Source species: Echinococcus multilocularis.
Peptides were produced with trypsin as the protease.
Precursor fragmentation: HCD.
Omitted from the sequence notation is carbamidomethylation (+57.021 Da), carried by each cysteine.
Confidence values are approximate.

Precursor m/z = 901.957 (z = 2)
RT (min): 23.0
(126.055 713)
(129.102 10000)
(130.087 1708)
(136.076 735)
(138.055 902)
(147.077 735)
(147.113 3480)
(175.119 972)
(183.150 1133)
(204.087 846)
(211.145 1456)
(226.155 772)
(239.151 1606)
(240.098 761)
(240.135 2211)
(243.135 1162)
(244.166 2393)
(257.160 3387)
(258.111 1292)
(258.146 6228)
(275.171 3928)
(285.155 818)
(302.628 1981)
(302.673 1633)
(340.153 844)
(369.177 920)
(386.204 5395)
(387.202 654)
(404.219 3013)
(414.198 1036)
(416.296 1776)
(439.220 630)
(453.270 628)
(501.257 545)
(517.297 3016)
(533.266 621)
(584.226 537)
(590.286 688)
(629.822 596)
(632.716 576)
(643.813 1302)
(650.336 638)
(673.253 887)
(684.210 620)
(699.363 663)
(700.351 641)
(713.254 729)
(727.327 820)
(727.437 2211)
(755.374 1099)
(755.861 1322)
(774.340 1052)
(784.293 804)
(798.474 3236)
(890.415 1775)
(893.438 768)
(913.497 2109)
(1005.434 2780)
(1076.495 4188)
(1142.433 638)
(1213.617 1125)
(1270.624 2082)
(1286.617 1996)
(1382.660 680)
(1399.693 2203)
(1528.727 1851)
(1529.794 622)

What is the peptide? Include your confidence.
FKQEGHYDAPILEQK - 0.99

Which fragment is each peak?
129.102 -> y1-18; 258.146 -> y2-17; 386.204 -> y3-18; 1076.495 -> b9; 275.171 -> y2; 147.113 -> y1; 257.160 -> y2-18; 798.474 -> y7; 517.297 -> y4; 404.219 -> y3; 1005.434 -> b8; 727.437 -> y6; 1399.693 -> b12; 913.497 -> y8; 1270.624 -> y11; 1286.617 -> b11; 1528.727 -> b13; 890.415 -> b7; 130.087 -> y1-17; 211.145 -> internal PI; 755.861 -> b13-18^2; 643.813 -> b11^2; 243.135 -> internal LE; 183.150 -> internal PI-28; 1213.617 -> y10; 755.374 -> y13-18^2; 893.438 -> precursor-17^2; 136.076 -> Imm-Y; 590.286 -> b5; 1382.660 -> b12-17; 387.202 -> b3-17; 700.351 -> b12^2; 453.270 -> internal PILE; 533.266 -> b4

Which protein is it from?
Spectrin alpha actinin (EmuJ_000151600, A0A087VZH0), residues 760 to 774.

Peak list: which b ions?
b4, b5, b7, b8, b9, b11, b12 and b13.

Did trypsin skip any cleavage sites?
1, located after K2.

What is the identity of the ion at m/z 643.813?
The ion b11^2 accounts for m/z 643.813: the first 11 residues (FKQEGHYDAPI), charge 2+.